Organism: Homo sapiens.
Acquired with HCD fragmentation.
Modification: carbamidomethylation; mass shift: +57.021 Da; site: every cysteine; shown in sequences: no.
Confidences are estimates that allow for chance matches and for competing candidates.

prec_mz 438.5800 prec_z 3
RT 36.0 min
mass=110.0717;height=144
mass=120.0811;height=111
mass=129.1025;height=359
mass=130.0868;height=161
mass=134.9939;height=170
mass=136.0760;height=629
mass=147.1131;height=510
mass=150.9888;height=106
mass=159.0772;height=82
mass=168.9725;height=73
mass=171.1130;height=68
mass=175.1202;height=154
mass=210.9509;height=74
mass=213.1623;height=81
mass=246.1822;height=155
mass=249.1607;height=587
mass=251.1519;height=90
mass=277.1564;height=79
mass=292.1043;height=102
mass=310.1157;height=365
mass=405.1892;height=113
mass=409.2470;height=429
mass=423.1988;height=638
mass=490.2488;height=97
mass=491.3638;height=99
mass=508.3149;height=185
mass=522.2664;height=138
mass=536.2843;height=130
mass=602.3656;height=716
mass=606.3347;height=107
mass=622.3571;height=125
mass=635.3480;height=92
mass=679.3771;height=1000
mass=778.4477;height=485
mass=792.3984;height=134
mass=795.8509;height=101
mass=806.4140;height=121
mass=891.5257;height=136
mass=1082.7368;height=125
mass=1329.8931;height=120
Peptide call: LGDHLVGNVYVK (0.99)
Formula: C60H96N16O17; Calculated monoisotopic mass: 1312.7139 Da; Precursor mass error: +3.2 ppm; Stretches of unproven order: L1-G2, D3-H4
Marked peaks:
147.1131 → y1 +K
246.1822 → y2 +V
409.2470 → y3 +Y
508.3149 → y4 +V
622.3571 → y5 +N
679.3771 → y6 +G
778.4477 → y7 +V
891.5257 → y8 +L
171.1130 → b2 +LG
423.1988 → b4 +DH
536.2843 → b5 +L
635.3480 → b6 +V
806.4140 → b8 +GN
129.1025 → y1-H2O
130.0868 → y1-NH3
405.1892 → b4-H2O
213.1623 → int(LV)
251.1519 → int(HL)
310.1157 → int(GDH)
110.0717 → immonium H
136.0760 → immonium Y